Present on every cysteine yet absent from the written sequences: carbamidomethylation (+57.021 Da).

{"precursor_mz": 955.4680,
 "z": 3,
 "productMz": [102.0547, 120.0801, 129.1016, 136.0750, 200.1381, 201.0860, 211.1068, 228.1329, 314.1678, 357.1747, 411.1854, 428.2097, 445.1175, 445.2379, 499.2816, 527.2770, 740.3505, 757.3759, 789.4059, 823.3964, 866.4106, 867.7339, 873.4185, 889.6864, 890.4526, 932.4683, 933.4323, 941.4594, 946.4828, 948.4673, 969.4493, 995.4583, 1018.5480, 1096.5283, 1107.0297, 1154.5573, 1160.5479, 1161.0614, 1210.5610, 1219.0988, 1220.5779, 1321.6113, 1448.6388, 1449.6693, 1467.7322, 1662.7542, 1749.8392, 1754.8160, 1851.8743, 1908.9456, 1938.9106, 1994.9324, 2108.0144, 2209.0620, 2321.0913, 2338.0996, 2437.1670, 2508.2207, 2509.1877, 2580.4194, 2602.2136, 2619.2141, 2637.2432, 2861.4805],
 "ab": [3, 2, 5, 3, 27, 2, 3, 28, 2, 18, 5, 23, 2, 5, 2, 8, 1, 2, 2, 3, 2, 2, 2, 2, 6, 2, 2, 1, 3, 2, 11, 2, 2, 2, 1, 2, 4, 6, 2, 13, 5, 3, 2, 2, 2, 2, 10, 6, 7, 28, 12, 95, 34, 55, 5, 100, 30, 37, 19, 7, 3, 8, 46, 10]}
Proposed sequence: none found
Neutral mass: 2863.382 Da

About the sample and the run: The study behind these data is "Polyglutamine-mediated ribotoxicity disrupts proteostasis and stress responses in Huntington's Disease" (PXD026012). The study covers Homo sapiens and Mus musculus. Sample conditions: method: HCD, Orbitrap MS/MS peak list (MaxQuant). The peptides result from digestion with trypsin. Fragment peaks have been charge-reduced to 1+ wherever their charge could be determined.